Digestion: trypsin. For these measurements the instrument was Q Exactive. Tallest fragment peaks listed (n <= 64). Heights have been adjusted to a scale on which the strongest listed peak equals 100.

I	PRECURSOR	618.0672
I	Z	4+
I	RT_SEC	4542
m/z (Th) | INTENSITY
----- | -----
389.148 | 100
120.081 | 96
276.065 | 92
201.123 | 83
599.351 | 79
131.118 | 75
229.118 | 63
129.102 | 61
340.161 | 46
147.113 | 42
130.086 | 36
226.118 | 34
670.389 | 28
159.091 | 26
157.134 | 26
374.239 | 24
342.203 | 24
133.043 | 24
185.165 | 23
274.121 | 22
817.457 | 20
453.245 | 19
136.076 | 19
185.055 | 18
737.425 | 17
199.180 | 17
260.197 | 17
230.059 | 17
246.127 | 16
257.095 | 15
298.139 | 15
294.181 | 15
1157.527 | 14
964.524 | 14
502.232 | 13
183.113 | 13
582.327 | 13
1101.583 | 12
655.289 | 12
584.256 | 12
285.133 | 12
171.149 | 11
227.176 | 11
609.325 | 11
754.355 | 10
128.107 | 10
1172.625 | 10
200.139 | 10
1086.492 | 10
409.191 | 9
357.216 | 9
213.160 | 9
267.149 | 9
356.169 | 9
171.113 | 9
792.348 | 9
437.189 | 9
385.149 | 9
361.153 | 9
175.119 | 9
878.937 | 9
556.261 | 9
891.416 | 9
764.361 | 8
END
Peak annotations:
immonium F: 120.081
y1-H2O: 129.102
y1-NH3: 130.086
immonium C(cam): 133.043
y1: 147.113
a2: 246.127
y2: 260.197
b2: 274.121
internal PQN: 340.161
internal DLL: 342.203
internal HFA: 356.169
y3-NH3: 357.216
a3: 361.153
y3: 374.239
b3: 389.148
internal ANNH: 437.189
internal PQNL: 453.245
b4: 502.232
y5-NH3: 582.327
y5: 599.351
y6: 670.389
y7: 817.457
y8: 964.524
y9: 1101.583
y10: 1172.625
ID: LC[Carbamidomethyl]DLLVANNHFAHFFAPQNLK (prob. 99%)
Calculated monoisotopic mass: 2468.2423 Da
Explained intensity: 49%
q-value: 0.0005
Neutral mass: 2468.240 Da
Order not fixed by the main ion series: L1-C2, L5-F11, P17-Q18